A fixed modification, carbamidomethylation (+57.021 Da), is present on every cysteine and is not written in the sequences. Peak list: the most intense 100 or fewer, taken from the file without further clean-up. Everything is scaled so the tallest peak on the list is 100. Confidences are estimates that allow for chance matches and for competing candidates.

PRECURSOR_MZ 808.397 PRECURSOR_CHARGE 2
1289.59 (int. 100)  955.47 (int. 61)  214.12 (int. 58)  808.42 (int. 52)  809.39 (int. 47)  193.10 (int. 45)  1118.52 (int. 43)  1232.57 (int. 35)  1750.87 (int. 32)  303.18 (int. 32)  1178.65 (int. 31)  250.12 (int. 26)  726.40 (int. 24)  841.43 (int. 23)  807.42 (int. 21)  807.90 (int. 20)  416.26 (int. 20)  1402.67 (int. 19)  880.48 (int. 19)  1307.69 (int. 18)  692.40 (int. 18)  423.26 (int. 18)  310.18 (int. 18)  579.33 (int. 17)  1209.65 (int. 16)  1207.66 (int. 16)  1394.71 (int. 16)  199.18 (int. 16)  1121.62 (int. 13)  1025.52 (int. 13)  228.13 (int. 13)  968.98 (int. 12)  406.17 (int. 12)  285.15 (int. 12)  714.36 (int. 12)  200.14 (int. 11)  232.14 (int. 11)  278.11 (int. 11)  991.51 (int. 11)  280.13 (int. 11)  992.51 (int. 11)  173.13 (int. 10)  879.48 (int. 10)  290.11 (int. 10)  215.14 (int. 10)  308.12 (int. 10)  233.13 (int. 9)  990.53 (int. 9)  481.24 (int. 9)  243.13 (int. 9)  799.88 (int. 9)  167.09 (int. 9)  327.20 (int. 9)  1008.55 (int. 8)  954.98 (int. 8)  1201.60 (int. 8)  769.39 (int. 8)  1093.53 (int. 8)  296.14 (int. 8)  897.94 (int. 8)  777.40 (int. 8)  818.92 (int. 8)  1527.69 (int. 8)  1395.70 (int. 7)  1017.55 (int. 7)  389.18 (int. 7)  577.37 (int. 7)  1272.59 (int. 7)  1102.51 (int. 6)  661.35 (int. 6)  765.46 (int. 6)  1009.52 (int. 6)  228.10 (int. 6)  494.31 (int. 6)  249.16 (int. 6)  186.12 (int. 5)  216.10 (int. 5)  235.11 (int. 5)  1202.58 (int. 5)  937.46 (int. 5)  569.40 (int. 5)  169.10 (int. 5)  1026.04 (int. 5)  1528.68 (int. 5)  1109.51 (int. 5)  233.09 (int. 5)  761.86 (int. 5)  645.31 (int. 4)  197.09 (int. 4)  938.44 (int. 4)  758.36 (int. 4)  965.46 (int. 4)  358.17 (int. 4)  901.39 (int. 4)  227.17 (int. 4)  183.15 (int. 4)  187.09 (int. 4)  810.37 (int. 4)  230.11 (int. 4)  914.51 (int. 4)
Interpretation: unassigned
Measured neutral mass: 1614.779 Da

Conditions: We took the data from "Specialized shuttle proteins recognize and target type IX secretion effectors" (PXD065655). Organism of origin: Flavobacterium johnsoniae. Experimental condition: strain: CJ1827 (streptomycin-resistant derivative of ATCC 17061); material: cell lysate; medium: Casitone Yeast Extract (CYE); extract: anti-GFP co-immunoprecipitation after DSSO cross-linking. The peptides result from digestion with trypsin. Instrument: Q Exactive Plus. Fragments with a clear isotope pattern were recalculated as singly charged ions.